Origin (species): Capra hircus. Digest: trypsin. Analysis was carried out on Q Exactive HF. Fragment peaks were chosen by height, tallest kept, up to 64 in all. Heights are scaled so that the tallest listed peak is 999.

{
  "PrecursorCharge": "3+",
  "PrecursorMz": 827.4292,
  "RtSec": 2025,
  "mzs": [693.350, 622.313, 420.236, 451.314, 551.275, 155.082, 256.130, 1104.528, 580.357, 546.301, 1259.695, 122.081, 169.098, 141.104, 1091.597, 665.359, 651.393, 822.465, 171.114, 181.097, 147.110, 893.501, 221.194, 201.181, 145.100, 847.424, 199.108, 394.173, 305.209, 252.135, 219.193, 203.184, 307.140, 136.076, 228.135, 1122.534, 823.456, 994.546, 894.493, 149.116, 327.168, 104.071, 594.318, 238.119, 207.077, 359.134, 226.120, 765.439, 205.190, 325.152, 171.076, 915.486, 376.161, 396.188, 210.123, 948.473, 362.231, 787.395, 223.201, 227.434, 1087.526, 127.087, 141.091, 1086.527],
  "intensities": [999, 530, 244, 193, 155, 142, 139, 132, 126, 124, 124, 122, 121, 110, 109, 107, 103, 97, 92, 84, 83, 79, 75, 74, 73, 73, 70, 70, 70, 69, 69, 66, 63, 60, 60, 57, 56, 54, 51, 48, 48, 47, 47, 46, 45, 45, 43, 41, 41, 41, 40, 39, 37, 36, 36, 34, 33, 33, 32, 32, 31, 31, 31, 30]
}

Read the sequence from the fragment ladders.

The uncharged mass of the precursor at m/z 827.4292 (3+) is 2479.266 Da.

Here is the y series, read from the C-terminus and starting from water plus a proton (19.018):
y1 451.314: +432.296 = K(+304.21)
y2 580.357: +129.043 = E
y3 651.393: +71.036 = A
y4 765.439: +114.046 = N
y5 822.465: +57.026 = G
y6 893.501: +71.036 = A
y7 994.546: +101.045 = T
y8 1091.597: +97.051 = P
y10 1259.695: +168.098 = a mass that would fit A + P
Between the last y ion and the whole peptide (MH+): 1220.58 = a gap, not read here

From the N-terminus, the b series, with one proton (1.007) as its origin:
b1 420.236: +419.229 = D with the terminal +304.21
b2 551.275: +131.039 = M
b3 622.313: +71.038 = A
b4 693.350: +71.037 = A
b6 847.424: +154.074 = a mass that would fit G + P
b7 948.473: +101.049 = T
b9 1122.534: +174.061 = tentatively S + S

Across the two ladders, b 1122.534 to the complement of y 1259.695: 99.05 = V

Reading, N- to C-terminus: [+304.2054]-DMAA[154.074 Da]T[174.061 Da]V[168.098 Da]PTAGNAEK[+304.2054] (unresolved stretches are given as masses).

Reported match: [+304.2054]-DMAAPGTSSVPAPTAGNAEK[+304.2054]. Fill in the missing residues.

PG weighs 154.074, for the gap of 154.074.
SS weighs 174.064, for the gap of 174.061.
PA weighs 168.090, for the gap of 168.098.
Peptide mass: 2479.284 Da (calculated).

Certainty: near certain
Identified fragments: int PG-CO at 127.09, int PG at 155.08, int AP at 169.10, int PT-CO at 171.11, int PT-H2O at 181.10, int PT at 199.11, int PGT-H2O at 238.12, int PGT at 256.13, tag ion at 305.21, b1 at 420.24, y1 at 451.31, y8++ at 546.30, b2 at 551.28, y2 at 580.36, a3 at 594.32, b3 at 622.31, y3 at 651.39, a4 at 665.36, b4 at 693.35, y4 at 765.44, y5 at 822.47, b6 at 847.42, y6 at 893.50, b7 at 948.47, y7 at 994.55, y8 at 1091.60, b9-H2O at 1104.53, b9 at 1122.53, y10 at 1259.70